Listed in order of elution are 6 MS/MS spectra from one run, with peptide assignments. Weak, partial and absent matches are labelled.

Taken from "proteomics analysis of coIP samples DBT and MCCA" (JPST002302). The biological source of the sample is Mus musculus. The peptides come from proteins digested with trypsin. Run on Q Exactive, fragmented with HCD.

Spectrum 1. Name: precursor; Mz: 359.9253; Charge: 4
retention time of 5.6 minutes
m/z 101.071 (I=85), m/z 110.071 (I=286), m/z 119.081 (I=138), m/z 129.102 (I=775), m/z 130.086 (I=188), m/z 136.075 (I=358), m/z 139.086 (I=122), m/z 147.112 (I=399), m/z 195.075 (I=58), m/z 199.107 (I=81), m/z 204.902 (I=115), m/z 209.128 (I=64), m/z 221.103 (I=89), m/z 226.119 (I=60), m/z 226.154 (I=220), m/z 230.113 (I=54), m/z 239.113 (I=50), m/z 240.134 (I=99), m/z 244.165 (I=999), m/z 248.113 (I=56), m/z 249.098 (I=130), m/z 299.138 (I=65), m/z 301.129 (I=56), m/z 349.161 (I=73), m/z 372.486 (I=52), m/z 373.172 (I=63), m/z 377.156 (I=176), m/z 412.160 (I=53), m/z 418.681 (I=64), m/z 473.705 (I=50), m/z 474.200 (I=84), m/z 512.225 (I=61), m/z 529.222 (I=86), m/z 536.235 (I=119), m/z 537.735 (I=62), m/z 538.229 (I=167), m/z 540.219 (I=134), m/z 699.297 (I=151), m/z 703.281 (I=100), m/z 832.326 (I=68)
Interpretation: TQQHYYEKDPK
Confidence in the match: high
Mods: none
Monoisotopic mass: 1435.6732 Da
Mass error: -0.8 ppm
Order taken from the database: T1-Q2, Q3-D9
Fragment annotation:
  101.071 Q immonium
  110.071 H immonium
  129.102 y1-H2O
  130.086 y1-NH3
  136.075 Y immonium
  147.112 y1
  226.154 y2-H2O
  230.113 b2
  239.113 b4-H2O++
  244.165 y2
  373.172 internal-EKD
  536.235 internal-YEKD

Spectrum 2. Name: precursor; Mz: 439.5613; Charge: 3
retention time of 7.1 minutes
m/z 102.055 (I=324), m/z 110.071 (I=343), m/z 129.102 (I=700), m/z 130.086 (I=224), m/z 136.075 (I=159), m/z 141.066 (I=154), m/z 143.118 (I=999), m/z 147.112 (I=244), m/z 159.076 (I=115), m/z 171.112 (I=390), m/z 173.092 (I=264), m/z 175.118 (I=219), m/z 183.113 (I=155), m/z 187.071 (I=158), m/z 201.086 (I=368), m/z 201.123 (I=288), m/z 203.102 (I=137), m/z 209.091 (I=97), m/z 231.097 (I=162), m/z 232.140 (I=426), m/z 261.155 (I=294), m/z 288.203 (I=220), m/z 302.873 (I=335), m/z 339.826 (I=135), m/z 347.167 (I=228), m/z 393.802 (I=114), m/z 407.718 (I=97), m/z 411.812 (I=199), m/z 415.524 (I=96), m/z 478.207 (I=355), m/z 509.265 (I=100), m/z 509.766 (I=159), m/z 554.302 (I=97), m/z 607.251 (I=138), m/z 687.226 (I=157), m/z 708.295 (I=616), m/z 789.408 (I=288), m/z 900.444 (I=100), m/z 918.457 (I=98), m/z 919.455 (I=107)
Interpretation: VAEVEGEKVDNK
Confidence in the match: very high
Mods: none
Monoisotopic mass: 1315.6620 Da
Mass error: +0.1 ppm
Order taken from the database: V1-A2, G6-D10
Fragment annotation:
  102.055 E immonium
  129.102 y1-H2O
  130.086 y1-NH3
  143.118 a2
  147.112 y1
  171.112 b2
  261.155 y2
  509.265 y9++
  789.408 y7
  900.444 y8-H2O
  918.457 y8
  919.455 y8 iso1

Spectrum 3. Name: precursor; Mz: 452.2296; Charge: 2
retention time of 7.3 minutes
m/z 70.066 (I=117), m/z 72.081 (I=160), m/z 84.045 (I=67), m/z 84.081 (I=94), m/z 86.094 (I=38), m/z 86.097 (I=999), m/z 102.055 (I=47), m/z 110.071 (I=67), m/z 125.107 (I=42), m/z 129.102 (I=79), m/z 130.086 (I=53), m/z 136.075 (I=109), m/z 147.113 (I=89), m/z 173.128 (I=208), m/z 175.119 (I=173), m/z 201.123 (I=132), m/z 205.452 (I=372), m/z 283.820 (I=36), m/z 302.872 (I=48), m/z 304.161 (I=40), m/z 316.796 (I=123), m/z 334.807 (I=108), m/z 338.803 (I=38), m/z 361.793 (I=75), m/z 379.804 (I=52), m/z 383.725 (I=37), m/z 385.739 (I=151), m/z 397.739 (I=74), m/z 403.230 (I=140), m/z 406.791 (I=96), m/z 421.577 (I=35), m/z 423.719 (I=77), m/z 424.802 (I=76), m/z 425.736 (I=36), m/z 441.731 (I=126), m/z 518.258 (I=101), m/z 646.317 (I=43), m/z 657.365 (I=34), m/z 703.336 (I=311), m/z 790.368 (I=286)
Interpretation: LSGQDVER
Confidence in the match: very high
Mods: none
Monoisotopic mass: 902.4458 Da
Mass error: -1.2 ppm
Order taken from the database: none
Fragment annotation:
  72.081 V immonium
  84.045 E-H2O immonium
  86.097 L/I immonium
  102.055 E immonium
  173.128 a2
  175.119 y1
  201.123 b2
  304.161 y2
  403.230 y3
  518.258 y4
  646.317 y5
  703.336 y6
  790.368 y7

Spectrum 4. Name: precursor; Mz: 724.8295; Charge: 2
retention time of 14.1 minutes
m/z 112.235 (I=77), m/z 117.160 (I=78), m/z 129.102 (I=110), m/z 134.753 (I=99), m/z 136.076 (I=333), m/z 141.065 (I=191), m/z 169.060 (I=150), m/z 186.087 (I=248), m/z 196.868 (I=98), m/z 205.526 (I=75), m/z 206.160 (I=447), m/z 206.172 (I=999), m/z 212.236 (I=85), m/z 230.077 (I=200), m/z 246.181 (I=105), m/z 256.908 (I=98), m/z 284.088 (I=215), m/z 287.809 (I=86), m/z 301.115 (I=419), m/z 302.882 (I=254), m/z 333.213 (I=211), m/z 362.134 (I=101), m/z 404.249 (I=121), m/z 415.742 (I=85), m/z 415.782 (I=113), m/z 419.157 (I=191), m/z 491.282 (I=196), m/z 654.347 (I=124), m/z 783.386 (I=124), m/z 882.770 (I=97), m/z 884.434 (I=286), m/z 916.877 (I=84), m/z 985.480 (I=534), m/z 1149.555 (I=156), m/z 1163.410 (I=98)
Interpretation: ANDYTTEYSASVK
Confidence in the match: very high
Mods: none
Monoisotopic mass: 1447.6467 Da
Mass error: -1.6 ppm
Order taken from the database: A1-N2, V12-K13
Fragment annotation:
  129.102 y1-H2O
  136.076 Y immonium
  169.060 b2-NH3
  186.087 b2
  230.077 internal-ND
  246.181 y2
  284.088 b3-NH3
  301.115 b3
  333.213 y3
  404.249 y4
  491.282 y5
  654.347 y6
  783.386 y7
  884.434 y8
  985.480 y9

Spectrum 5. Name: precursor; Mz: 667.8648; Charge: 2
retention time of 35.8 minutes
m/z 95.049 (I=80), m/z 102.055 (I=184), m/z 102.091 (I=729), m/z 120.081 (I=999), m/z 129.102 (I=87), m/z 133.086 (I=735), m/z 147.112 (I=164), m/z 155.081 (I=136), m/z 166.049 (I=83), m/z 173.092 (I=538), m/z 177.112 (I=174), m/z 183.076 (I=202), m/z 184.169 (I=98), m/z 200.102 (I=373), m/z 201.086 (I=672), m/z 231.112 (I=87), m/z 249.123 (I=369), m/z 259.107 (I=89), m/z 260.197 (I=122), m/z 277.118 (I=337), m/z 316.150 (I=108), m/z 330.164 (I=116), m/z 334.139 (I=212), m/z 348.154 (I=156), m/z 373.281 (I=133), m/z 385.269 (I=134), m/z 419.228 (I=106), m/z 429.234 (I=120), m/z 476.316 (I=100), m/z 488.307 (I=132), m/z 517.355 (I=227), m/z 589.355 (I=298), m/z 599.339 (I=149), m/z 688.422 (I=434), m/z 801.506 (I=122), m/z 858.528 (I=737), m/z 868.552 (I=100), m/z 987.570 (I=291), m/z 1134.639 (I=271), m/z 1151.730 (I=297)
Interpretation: EAFWLGTLKNR
Confidence in the match: high
Mods: none
Monoisotopic mass: 1333.7143 Da
Mass error: +0.6 ppm
Order taken from the database: E1-A2, W4-R11
Fragment annotation:
  102.055 a1
  120.081 F immonium
  173.092 a2
  183.076 b2-H2O
  201.086 b2
  348.154 b3
  987.570 y8
  1134.639 y9

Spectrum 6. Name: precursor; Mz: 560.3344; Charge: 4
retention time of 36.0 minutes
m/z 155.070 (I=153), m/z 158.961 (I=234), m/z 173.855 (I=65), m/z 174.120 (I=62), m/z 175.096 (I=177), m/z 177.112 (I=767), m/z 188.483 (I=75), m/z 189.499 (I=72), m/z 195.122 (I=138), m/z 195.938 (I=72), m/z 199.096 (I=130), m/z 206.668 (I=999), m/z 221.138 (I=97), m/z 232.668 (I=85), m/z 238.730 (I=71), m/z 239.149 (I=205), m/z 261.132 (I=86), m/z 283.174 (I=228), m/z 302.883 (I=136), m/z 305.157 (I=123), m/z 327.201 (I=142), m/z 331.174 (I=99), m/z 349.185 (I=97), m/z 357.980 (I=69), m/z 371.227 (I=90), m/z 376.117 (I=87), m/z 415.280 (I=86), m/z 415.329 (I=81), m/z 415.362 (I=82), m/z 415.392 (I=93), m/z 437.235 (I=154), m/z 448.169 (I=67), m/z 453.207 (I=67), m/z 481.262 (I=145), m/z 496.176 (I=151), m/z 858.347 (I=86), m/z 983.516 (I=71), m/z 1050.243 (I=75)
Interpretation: no peptide assigned